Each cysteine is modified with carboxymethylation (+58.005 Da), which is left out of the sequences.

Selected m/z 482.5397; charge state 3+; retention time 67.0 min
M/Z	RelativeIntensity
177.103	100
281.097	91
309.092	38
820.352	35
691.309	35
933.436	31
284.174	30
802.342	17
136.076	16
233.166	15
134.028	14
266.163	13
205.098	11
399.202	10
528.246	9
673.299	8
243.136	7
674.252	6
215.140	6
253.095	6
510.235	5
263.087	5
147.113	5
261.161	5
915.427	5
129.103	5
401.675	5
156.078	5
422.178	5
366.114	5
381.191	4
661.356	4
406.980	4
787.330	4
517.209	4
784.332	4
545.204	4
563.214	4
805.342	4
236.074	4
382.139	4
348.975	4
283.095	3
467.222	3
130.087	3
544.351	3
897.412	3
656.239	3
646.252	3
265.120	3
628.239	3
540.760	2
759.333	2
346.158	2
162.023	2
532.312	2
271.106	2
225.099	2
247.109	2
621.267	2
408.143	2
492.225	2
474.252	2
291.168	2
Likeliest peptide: GFCFLEYEDHK
How sure: very high, 99%
PTMs: only the fixed ones
Formula: C66H88N14O21S
Matched intensity: 84%
Backbone bonds with an ion: 9 of 10
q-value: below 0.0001
Measured neutral mass: 1444.597 Da
Stretches of unproven order: G1-F2
Peak labels: 147.11 -> y1, 284.17 -> y2, 399.20 -> y3, 528.25 -> y4, 691.31 -> y5, 346.16 -> y5²⁺, 820.35 -> y6, 933.44 -> y7, 467.22 -> y7²⁺, 540.76 -> y8²⁺, 621.27 -> y9²⁺, 205.10 -> b2, 366.11 -> b3, 129.10 -> y1-H2O, 130.09 -> y1-NH3, 266.16 -> y2-H2O, 381.19 -> y3-H2O, 510.24 -> y4-H2O, 673.30 -> y5-H2O, 802.34 -> y6-H2O, 401.68 -> y6-H2O²⁺, 915.43 -> y7-H2O, 177.10 -> a2, 215.14 -> internal LE-CO, 225.10 -> internal DH-CO, 233.17 -> internal FL-CO, 243.14 -> internal LE, 253.10 -> internal DH, 261.16 -> internal FL, 281.10 -> internal FC-CO, 309.09 -> internal FC, 382.14 -> internal EDH, 408.14 -> internal YED, 422.18 -> internal CFL, 545.20 -> internal YEDH, 136.08 -> immonium Y

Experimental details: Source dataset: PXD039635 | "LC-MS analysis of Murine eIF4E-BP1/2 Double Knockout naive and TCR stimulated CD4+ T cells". Origin (species): Mus musculus. The sample: material: CD4+ T cells. Proteolysis was carried out with trypsin. Spectra were acquired on Orbitrap Fusion.